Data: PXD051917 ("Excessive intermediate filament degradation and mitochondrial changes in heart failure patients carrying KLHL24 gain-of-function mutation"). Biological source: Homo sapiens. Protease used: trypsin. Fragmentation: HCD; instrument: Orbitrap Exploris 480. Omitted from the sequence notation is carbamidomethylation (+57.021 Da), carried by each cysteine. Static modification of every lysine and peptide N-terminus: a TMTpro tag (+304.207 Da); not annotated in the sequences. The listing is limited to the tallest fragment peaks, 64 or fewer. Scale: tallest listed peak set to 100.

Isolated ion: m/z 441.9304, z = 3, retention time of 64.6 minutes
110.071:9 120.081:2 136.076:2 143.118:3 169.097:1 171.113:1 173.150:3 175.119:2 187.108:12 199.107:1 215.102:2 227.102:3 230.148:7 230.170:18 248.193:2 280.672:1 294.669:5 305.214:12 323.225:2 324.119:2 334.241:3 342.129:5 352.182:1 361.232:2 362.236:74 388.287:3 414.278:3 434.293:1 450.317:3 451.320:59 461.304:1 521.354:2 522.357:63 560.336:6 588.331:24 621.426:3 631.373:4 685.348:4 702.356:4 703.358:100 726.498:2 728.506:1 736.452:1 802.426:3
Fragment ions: 703.358 b4, 362.236 b1, 522.357 y2, 451.320 y1, 588.331 b3, 305.214 intact tag, 187.108 int(DV-CO), 560.336 a3, 342.129 int(PED), 685.348 b4-H2O, 143.118 int(VA-CO), 227.102 int(PE), 802.426 b5, 334.241 a1, 621.426 y3, 324.119 int(PED-H2O), 215.102 int(DV), 171.113 int(VA), 736.452 y4, 434.293 y1-NH3, 199.107 int(PE-CO)
ID: GPEDVAK 99%
Modifications: only the fixed ones
Molecular formula: C46[13C]14H100N10[15N]4O18
Theoretical neutral mass: 1322.7691 Da
Intensity explained: 83%
Bond coverage: 5 of 6
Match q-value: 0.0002